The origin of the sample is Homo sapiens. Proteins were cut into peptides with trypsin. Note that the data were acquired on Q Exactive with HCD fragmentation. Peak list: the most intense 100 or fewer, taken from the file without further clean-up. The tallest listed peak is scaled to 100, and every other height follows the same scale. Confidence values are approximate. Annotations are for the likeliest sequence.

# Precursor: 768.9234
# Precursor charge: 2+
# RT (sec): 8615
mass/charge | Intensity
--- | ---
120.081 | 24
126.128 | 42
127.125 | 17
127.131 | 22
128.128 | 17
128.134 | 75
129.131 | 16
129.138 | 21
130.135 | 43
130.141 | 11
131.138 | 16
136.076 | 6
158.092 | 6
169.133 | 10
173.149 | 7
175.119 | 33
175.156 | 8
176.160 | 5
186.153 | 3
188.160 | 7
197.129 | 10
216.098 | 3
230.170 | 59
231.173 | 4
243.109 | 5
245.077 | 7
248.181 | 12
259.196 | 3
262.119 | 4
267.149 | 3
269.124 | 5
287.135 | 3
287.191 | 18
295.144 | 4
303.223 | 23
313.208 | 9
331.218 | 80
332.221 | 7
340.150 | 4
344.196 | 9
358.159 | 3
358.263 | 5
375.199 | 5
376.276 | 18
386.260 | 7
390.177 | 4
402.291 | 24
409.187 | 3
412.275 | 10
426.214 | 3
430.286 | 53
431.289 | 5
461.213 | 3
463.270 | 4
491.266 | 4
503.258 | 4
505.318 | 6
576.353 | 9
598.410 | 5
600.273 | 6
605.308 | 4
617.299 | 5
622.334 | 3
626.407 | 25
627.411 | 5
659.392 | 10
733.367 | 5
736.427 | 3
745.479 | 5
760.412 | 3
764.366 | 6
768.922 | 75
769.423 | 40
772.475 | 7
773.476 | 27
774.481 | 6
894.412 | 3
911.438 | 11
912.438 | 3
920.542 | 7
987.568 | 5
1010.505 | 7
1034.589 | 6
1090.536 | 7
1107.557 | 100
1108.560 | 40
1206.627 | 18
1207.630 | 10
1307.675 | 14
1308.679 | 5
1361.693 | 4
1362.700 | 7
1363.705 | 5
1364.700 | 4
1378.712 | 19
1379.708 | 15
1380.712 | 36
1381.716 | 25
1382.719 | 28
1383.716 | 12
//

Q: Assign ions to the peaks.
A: 175.119 = y1+, 375.199 = y3+, 503.258 = y4+, 617.299 = y5+, 764.366 = y6+, 911.438 = y7+, 1010.505 = y8+, 1107.557 = y9+, 1206.627 = y10+, 331.218 = b1+, 430.286 = b2+, 626.407 = b4+, 773.476 = b5+, 920.542 = b6+, 1034.589 = b7+, 158.092 = y1-NH3+, 287.135 = y2-NH3+, 600.273 = y5-NH3+, 894.412 = y7-NH3+, 1090.536 = y9-NH3+, 412.275 = b2-H2O+, 303.223 = a1+, 402.291 = a2+, 598.410 = a4+, 745.479 = a5+, 760.412 = p-NH3++, 768.922 = p++, 169.133 = internal-VP-CO, 197.129 = internal-VP, 243.109 = internal-NQ, 262.119 = internal-FN, 267.149 = internal-FF-CO, 295.144 = internal-FF, 344.196 = internal-PVF, 390.177 = internal-FNQ, 409.187 = internal-FFN, 461.213 = internal-FNQA, 491.266 = internal-PVFF, 605.308 = internal-PVFFN, 733.367 = internal-PVFFNQ, 120.081 = imm(F), 230.170 = intact tag, 126.128 = reporter, 127.125 = reporter, 127.131 = reporter, 128.128 = reporter, 128.134 = reporter, 129.131 = reporter, 129.138 = reporter, 130.135 = reporter, 130.141 = reporter, 131.138 = reporter, 231.173 = intact tag M+1, 332.221 = b1+ M+1, 431.289 = b2+ M+1, 627.411 = b4+ M+1, 769.423 = p++ M+1, 774.481 = b5+ M+1, 912.438 = y7+ M+1, 1108.560 = y9+ M+1, 1207.630 = y10+ M+1

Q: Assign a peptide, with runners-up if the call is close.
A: [+229.1629]-TVPVFFNQAER (prob. 99%)

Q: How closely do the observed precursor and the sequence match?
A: m/z (calc) = 768.9222; error = +1.5 ppm.

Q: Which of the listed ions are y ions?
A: y1, y3, y4, y5, y6, y7, y8, y9 and y10.